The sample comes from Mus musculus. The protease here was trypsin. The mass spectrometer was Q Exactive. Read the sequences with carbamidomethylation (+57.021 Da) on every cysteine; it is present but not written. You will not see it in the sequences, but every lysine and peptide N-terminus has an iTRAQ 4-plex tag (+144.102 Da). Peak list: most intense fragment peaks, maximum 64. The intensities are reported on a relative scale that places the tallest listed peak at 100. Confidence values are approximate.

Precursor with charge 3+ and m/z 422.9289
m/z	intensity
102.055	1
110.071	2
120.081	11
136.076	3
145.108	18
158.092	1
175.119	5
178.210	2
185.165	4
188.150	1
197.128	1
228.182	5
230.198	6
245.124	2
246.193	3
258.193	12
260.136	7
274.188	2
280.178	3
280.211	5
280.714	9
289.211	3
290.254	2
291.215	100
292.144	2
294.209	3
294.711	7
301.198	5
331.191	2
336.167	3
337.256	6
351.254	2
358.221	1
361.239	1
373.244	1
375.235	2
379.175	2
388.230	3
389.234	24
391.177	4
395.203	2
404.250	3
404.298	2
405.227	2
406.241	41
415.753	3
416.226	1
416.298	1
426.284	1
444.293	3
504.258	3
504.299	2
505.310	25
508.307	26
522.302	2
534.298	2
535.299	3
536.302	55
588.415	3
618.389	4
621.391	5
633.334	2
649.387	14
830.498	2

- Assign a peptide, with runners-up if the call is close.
  IMFLLVDK
Estimated probability: 99%

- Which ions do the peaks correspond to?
  m/z 291.215: y1
m/z 406.241: y2
m/z 505.310: y3
m/z 618.389: y4
m/z 258.193: b1
m/z 389.234: b2
m/z 536.302: b3
m/z 649.387: b4
m/z 274.188: y1-NH3
m/z 388.230: y2-H2O
m/z 230.198: a1
m/z 361.239: a2
m/z 508.307: a3
m/z 621.391: a4
m/z 120.081: immonium F
m/z 145.108: intact tag